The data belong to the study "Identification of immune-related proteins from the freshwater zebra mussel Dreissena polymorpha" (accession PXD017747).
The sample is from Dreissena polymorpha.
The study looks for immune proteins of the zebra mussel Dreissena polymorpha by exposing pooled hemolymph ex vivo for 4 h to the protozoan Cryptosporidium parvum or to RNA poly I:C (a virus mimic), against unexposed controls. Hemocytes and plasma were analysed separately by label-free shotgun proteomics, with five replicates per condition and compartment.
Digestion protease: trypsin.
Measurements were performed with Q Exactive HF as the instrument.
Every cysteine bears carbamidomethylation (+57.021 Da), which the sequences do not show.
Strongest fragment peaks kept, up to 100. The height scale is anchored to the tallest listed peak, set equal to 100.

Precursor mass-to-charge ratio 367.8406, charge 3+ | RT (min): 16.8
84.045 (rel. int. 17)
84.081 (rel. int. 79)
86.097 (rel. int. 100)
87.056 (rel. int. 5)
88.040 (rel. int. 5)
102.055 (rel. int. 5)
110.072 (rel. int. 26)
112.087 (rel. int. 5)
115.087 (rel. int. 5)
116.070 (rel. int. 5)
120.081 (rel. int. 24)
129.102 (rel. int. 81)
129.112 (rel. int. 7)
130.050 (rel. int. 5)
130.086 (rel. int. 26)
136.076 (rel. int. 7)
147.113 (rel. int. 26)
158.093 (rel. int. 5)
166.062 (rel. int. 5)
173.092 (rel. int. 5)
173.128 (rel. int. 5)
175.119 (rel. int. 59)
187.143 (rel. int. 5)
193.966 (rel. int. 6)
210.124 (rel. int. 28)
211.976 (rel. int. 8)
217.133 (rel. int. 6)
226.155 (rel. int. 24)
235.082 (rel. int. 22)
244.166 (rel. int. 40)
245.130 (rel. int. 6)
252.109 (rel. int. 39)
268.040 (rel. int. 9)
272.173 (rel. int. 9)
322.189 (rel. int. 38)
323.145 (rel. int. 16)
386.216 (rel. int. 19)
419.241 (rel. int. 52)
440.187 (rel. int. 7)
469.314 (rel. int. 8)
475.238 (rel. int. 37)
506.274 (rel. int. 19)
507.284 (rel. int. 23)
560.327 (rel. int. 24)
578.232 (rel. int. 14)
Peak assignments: 84.045 immonium E-H2O, 87.056 a1, 102.055 immonium E, 110.072 immonium H, 112.087 immonium R-NH3, 120.081 immonium F, 158.093 y1-NH3, 175.119 y1, 210.124 y3++, 235.082 b2-NH3, 245.130 y4-NH3++, 252.109 b2, 322.189 y2, 323.145 b3, 419.241 y3, 506.274 y4, 578.232 b6-H2O
Leading candidate: NHAEGSSPFR
Confidence: 99%
Precursor mass error: +0.0 ppm
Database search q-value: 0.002
Protein: Rho GTPase-activating protein 1 (DPMN_040948, A0A9D4CYK0)
Neutral mass: 1100.500 Da